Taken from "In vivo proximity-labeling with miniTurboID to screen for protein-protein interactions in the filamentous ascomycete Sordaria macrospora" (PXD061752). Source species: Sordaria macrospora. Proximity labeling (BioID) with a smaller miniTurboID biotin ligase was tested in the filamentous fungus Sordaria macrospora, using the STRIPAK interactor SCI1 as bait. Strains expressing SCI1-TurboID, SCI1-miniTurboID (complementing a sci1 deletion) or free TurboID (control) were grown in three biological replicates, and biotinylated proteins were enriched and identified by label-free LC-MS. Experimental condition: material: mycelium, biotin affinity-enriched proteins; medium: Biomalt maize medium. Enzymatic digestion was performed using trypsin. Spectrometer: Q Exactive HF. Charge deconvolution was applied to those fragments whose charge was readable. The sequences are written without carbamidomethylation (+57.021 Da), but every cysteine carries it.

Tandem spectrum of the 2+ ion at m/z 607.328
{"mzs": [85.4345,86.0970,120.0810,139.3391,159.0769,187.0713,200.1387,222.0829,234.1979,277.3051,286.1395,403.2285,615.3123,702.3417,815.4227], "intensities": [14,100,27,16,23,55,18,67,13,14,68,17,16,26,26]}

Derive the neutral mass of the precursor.
1212.641 Da; that is (m/z − 1.00728) times 2.

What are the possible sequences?
DAVIISPDAGGAK
How sure: 0.90

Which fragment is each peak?
y5 403.2285, y7 615.3123, y8 702.3417, y9 815.4227, b2 187.0713, b3 286.1395, y2-H2O 200.1387, a2 159.0769, Imm-L/I 86.0970